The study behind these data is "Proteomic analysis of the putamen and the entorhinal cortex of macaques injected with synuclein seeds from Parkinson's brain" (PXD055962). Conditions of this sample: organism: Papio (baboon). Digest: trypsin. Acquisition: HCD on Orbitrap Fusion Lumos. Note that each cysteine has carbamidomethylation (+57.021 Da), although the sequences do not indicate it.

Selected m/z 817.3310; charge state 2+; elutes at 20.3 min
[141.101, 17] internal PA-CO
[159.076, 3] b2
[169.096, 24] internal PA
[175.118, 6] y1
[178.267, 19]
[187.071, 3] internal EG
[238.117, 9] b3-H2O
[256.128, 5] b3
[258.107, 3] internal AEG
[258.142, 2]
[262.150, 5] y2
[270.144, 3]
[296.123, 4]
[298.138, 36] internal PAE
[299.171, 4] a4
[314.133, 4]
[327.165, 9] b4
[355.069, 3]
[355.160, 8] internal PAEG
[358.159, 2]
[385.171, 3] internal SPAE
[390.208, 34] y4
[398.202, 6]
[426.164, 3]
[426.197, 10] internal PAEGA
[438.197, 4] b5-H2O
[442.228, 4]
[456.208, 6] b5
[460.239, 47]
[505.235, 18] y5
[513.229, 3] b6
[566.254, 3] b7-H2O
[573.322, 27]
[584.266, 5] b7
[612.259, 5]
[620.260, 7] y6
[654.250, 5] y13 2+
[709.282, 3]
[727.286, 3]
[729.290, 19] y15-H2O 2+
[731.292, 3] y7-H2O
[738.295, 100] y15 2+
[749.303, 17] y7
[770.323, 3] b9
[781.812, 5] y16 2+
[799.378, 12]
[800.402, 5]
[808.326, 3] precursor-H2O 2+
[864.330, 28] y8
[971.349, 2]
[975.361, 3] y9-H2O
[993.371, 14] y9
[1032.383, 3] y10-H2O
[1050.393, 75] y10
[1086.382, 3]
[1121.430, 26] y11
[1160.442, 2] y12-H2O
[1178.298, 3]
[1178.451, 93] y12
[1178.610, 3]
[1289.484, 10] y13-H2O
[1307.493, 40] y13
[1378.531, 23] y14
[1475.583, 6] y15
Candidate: ASPAEGAGEDEDDGASR
Chance of being right: 99%
PTMs: none | Chemical formula: C62H96N20O32 | Precursor error: -1.5 ppm | Intensity explained: 81% | Bonds covered: 15 of 16 | Source protein: Solute carrier family 8 member A2 (SLC8A2, A0A0A0MXD4) | Location: 540-556 | Residues whose order the peaks leave open: G14-A15